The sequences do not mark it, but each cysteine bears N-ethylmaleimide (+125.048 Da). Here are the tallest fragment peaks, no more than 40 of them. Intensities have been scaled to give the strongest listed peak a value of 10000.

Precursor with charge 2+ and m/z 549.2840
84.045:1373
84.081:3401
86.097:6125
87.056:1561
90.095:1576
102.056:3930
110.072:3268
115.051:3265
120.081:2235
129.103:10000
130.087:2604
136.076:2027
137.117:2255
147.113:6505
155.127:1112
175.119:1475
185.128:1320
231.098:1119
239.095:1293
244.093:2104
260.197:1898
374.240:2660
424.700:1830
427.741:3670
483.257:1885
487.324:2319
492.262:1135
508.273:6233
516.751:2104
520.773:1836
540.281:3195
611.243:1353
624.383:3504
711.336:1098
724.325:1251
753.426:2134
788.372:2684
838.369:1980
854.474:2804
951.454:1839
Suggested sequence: GGETEHINLK (99%)
Modifications: none
Molecular formula: C46H76N14O17
Calculated monoisotopic mass: 1096.5513 Da
Precursor error: +2.0 ppm
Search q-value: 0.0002
Neutral mass: 1096.553 Da
Labelled peaks:
* 84.045 = E-H2O immonium
* 84.081 = K-NH3 immonium
* 86.097 = L/I immonium
* 87.056 = a_2
* 102.056 = E immonium
* 110.072 = H immonium
* 115.051 = b_2
* 129.103 = y_1-H2O
* 130.087 = y_1-NH3
* 147.113 = y_1
* 231.098 = internal ET
* 244.093 = b_3
* 260.197 = y_2
* 374.240 = y_3
* 427.741 = y_7++
* 483.257 = y_8-H2O++
* 487.324 = y_4
* 492.262 = y_8++
* 520.773 = y_9++
* 540.281 = precursor-H2O++
* 611.243 = b_6
* 624.383 = y_5
* 724.325 = b_7
* 753.426 = y_6
* 838.369 = b_8
* 854.474 = y_7
* 951.454 = b_9

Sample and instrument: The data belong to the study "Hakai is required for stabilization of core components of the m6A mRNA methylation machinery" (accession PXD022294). Organism(s): Drosophila melanogaster. Experimental condition: strain: S2R+; material: cells; silac mix: Hakai knockdown (heavy) vs lacZ control knockdown (light), forward. The proteins were cleaved with trypsin. MS2 spectra: HCD, acquired on Q Exactive Plus.